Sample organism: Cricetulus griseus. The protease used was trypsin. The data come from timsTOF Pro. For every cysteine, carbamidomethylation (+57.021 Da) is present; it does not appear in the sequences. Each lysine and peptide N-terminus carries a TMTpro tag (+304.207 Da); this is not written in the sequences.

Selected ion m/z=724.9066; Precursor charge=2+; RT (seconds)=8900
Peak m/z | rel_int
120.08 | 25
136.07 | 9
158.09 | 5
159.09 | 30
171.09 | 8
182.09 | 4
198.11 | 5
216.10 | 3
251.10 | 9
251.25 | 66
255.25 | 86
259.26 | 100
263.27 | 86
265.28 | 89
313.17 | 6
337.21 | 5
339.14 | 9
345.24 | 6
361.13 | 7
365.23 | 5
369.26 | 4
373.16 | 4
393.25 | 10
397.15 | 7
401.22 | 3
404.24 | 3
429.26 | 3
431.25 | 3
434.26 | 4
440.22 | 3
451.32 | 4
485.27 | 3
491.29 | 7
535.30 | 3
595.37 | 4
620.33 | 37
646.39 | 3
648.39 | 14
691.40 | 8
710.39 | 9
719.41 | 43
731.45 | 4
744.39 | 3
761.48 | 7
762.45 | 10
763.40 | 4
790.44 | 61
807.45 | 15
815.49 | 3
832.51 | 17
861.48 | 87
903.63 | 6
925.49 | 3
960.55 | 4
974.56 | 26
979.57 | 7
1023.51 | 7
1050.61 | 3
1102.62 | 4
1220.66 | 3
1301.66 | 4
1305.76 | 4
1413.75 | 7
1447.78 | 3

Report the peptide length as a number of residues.
10 residues.

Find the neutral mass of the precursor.
Subtract 1.00728 from the m/z and multiply the result by 2: 1447.799 Da.

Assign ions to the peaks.
Imm-W 159.09 | b1 491.29 | b2 620.33 | b3 719.41 | b4 790.44 | b5 861.48 | b6 974.56 | b7 1102.62

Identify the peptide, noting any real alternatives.
WEVAALQSQL (very strong)